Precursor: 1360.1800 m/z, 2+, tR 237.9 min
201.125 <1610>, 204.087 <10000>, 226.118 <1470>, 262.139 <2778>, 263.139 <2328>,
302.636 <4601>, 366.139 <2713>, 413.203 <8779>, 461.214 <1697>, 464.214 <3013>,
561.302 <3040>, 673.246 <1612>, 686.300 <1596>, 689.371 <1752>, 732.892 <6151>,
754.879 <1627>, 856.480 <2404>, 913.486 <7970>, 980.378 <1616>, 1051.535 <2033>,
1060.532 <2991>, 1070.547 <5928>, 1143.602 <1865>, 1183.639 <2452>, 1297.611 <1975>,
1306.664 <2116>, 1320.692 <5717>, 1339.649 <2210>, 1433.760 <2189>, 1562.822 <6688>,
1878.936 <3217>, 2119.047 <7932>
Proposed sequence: (-17.03)-QTVTSTPC(+57.02)WIELHLNGPLQWLDK - probable, 90%
Calculated monoisotopic mass: 2718.3476 Da
Error: -0.8 ppm
Cleavages seen: 10 of 22
Order taken from the database: Q1-T4, S5-T6, P7-I10, N15-L18, W20-L21, D22-K23
Peak labels:
201.125 <1610> (?), 204.087 <10000> (?), 226.118 <1470> (?), 262.139 <2778> (y2+), 263.139 <2328> (?),
302.636 <4601> (?), 366.139 <2713> (?), 413.203 <8779> (b4+), 461.214 <1697> (?), 464.214 <3013> (?),
561.302 <3040> (y4+), 673.246 <1612> (?), 686.300 <1596> (?), 689.371 <1752> (y5+), 732.892 <6151> (?),
754.879 <1627> (?), 856.480 <2404> (?), 913.486 <7970> (?), 980.378 <1616> (?), 1051.535 <2033> (y17-NH3++),
1060.532 <2991> (?), 1070.547 <5928> (y9+), 1143.602 <1865> (?), 1183.639 <2452> (y10+), 1297.611 <1975> (?),
1306.664 <2116> (?), 1320.692 <5717> (y11+), 1339.649 <2210> (?), 1433.760 <2189> (y12+), 1562.822 <6688> (y13+),
1878.936 <3217> (?), 2119.047 <7932> (y17+)

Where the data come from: The sample was taken from Homo sapiens. Enzyme: trypsin. Ions fragmented via HCD.